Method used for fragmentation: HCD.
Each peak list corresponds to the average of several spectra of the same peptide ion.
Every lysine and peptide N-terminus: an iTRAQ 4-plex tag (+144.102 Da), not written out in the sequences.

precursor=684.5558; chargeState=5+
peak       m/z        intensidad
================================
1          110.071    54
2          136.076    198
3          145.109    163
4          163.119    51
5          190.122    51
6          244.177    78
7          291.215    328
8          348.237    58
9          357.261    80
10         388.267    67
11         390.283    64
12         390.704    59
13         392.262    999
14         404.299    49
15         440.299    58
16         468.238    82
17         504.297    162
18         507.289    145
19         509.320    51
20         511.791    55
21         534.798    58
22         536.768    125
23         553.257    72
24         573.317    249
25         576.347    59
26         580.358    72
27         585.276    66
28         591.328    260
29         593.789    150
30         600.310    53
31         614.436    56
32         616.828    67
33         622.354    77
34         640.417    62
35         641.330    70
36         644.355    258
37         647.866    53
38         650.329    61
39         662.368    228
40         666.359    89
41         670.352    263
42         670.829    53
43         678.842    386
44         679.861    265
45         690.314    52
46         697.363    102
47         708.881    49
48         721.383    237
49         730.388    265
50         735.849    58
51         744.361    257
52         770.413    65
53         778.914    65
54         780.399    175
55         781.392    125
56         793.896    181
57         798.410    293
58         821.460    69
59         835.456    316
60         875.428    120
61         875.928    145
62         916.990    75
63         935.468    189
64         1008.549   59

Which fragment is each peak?
110.071 imm(H); 136.076 imm(Y); 145.109 tag ion; 244.177 b1+; 291.215 y1+; 357.261 b2+; 390.704 y5-H2O++; 392.262 y2+; 440.299 b3-CH4SO+; 468.238 y6++; 504.297 b3+; 507.289 y3+; 536.768 y7++; 573.317 b4-H2O+; 585.276 y8-NH3++; 591.328 b4+; 593.789 y8++; 600.310 internal PKDD; 622.354 b9++; 641.330 y9-H2O++; 644.355 b5-H2O+; 650.329 y9++; 662.368 b5+; 670.352 y4+; 678.842 y10++; 679.861 b10++; 697.363 internal PPKDD; 721.383 b11-H2O++; 730.388 b11++; 735.849 y11-NH3++; 744.361 y11++; 778.914 b12++; 780.399 y5-H2O+; 781.392 y5-H2O+ iso1; 793.896 y12++; 798.410 y5+; 835.456 b13++; 875.428 y13++; 875.928 y13++ iso1; 916.990 b14++; 935.468 y6+

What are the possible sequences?
VIM(ox)SAPPKDDTPIYVMGINHHQYDTK
Estimated confidence: almost certain, 99%
Other possibilities: -

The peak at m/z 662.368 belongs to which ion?
The peak at m/z 662.368 is b5+: the first 5 residues (VIMSA), charge 1+.